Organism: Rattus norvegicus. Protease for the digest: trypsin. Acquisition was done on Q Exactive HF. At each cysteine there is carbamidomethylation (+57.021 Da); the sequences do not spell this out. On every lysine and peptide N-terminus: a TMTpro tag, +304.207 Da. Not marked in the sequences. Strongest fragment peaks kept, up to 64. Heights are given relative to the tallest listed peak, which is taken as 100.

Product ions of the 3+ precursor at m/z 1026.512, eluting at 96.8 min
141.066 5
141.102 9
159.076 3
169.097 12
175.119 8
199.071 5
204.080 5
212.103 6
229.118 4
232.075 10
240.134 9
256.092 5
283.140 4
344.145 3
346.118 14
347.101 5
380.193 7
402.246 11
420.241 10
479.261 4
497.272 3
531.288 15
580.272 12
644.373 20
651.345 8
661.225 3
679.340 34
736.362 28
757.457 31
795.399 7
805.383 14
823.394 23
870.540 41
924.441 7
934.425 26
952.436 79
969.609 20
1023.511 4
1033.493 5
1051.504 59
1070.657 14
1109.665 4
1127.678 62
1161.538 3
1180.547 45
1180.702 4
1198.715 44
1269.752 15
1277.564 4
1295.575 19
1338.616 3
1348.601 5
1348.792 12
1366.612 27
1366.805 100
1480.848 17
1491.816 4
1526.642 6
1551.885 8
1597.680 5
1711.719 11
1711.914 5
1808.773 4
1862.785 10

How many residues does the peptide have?
Length: 26 residues.

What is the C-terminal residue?
Arginine [R].

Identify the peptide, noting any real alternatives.
DCVGSEVEN[+0.9840]ACANPAAGTVILLENLR (secure)

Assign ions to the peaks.
ion	m/z
y1	175.119
y3	402.246
y4	531.288
y5	644.373
y6	757.457
y7	870.540
y8	969.609
y9	1070.657
y10	1127.678
y11	1198.715
y12	1269.752
y13	1366.805
y14	1480.848
y15	1551.885
y16	1711.914
b1	420.241
b2	580.272
b3	679.340
b4	736.362
b5	823.394
b6	952.436
b7	1051.504
b8	1180.547
b9	1295.575
b10	1366.612
b11	1526.642
b12	1597.680
b13	1711.719
b14	1808.773
y10-H2O	1109.665
y11-H2O	1180.702
y13-H2O	1348.792
b5-H2O	805.383
b6-H2O	934.425
b7-H2O	1033.493
b9-H2O	1277.564
b10-H2O	1348.601
b15-NH3	1862.785
a3	651.345
a5	795.399
a6	924.441
a7	1023.511
a10	1338.616
internal GT-H2O	141.066
internal PA-CO	141.102
internal GT	159.076
internal PA	169.097
internal AC-CO	204.080
internal NP	212.103
internal EV	229.118
internal AC	232.075
internal PAA	240.134
internal ANP	283.140
internal VEN[+0.9840]	344.145
internal CAN	346.118
internal N[+0.9840]AC	347.101
internal PAAGTV	497.272